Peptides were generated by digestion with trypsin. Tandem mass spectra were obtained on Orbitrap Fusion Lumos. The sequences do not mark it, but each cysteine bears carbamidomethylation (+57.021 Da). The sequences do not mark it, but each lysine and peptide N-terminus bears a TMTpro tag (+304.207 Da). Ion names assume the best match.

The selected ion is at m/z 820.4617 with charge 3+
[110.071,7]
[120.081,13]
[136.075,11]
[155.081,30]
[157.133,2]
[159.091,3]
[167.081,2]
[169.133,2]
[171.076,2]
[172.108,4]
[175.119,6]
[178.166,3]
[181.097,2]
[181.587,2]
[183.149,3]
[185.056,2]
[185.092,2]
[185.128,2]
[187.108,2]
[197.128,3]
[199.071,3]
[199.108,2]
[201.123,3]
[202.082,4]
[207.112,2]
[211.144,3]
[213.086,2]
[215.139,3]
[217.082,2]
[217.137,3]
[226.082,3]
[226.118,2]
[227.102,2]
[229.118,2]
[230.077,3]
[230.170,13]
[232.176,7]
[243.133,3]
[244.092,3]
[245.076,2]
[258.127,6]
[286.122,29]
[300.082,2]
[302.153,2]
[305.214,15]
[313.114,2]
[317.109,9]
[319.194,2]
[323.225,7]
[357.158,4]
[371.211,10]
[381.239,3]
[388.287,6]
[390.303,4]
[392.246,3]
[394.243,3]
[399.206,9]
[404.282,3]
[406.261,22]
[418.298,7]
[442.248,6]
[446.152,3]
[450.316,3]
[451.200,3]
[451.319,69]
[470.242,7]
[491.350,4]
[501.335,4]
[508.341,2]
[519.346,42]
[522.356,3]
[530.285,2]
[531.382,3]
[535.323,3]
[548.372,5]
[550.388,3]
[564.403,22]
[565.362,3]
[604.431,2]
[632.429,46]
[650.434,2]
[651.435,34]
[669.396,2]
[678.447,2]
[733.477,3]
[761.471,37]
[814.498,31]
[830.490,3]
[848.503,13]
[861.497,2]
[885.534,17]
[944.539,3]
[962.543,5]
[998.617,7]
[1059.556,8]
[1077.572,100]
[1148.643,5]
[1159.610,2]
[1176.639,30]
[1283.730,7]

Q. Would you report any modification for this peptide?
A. Modifications to report: none.

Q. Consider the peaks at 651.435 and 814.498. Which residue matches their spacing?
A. Peak-to-peak difference 163.063; matches tyrosine (Y), residue mass 163.063.

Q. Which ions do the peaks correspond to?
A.
- y1, 451.319
- y2, 564.403
- y3, 651.435
- y4, 814.498
- y5, 885.534
- y6, 998.617
- y9, 1283.730
- b1, 406.261
- b2, 519.346
- b3, 632.429
- b4, 761.471
- b5, 848.503
- b6, 962.543
- b7, 1077.572
- b8, 1176.639
- b2-H2O, 501.335
- b5-H2O, 830.490
- b6-H2O, 944.539
- b7-H2O, 1059.556
- b8-NH3, 1159.610
- a2, 491.350
- a3, 604.431
- a4, 733.477
- a8, 1148.643
- internal PG, 155.081
- internal LA-CO, 157.133
- internal VP-CO, 169.133
- internal LA, 185.128
- internal VP, 197.128
- internal ES-H2O, 199.071
- internal SL, 201.123
- internal SN, 202.082
- internal LE-CO, 215.139
- internal ES, 217.082
- internal ND, 230.077
- internal LE, 243.133
- internal PGM, 286.122
- internal GML, 302.153
- internal SND, 317.109
- internal PGML, 399.206
- internal ESND, 446.152
- internal PGMLA, 470.242
- Imm-Y, 136.075
- intact tag, 305.214

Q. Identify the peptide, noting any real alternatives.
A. TILESNDVPGMLAYSLK (prob. 99%)

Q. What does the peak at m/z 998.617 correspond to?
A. Ion: y6. m/z: 998.617. Corresponds to the last 6 residues (LAYSLK), charge 1+.